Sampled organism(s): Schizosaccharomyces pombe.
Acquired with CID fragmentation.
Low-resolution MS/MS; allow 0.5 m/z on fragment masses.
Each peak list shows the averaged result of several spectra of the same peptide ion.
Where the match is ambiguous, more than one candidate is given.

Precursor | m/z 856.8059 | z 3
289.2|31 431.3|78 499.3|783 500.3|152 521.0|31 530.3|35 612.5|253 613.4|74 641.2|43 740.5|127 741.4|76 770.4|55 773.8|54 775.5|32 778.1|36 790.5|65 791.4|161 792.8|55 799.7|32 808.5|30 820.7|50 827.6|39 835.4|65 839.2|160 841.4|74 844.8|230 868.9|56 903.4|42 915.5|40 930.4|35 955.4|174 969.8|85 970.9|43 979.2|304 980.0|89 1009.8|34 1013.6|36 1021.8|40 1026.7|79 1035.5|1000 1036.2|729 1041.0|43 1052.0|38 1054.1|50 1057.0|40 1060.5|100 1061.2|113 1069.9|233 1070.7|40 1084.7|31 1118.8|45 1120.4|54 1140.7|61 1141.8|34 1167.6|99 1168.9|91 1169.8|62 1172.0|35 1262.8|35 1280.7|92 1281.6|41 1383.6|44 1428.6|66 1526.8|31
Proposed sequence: TDITPILDGQIIFTATQQLPLGGR
Est. probability: 0.99
Chemical formula: C115H190N30O36 | Theoretical neutral mass: 2567.3959 Da
Marked peaks:
289.2 y3
431.3 b4
499.3 y5
500.3 y5 13C
521.0 y10^2+
612.5 y6
613.4 y6 13C
740.5 y7
741.4 y7 13C
791.4 b15-H2O^2+
969.8 y9
970.9 y9 13C
979.2 b18^2+
1035.5 b19^2+
1060.5 y20-H2O^2+
1069.9 y20^2+
1120.4 y21^2+
1140.7 b21^2+
1167.6 b11
1262.8 b12-H2O
1280.7 b12
1281.6 b12 13C